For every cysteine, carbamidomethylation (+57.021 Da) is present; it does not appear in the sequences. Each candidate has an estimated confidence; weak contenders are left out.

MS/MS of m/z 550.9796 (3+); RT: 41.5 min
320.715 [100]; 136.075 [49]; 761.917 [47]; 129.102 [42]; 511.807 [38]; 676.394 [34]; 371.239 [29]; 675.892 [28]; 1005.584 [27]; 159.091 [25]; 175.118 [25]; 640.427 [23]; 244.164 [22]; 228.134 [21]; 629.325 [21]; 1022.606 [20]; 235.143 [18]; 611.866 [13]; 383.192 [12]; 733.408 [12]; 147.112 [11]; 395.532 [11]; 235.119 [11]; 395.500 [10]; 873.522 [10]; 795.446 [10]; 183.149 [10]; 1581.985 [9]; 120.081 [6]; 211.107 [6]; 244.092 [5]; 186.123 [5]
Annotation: 175.118 (y(1)), 186.123 (b(2)), 244.092 (int DGA), 320.715 (y(5) 2+), 371.239 (y(3)), 383.192 (int PIGD), 511.807 (y(9) 2+), 611.866 (y(11) 2+), 629.325 (b(7)), 640.427 (y(5)), 675.892 (y(13) 2+), 676.394 (y(13) 2+ iso1), 733.408 (y(14) 2+), 761.917 (y(15) 2+), 795.446 (y(7)-NH3), 1005.584 (y(9)-NH3), 1022.606 (y(9))
First choice: KGDGASLPIGDLRPVR (very strong)
Modifications: none | Mass error: -2.6 ppm | Backbone bonds with an ion: 8 of 15 | Neutral mass: 1649.917 Da

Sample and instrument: The specimen is from Bos taurus. Proteins were cut into peptides with trypsin. The instrument used was Q Exactive.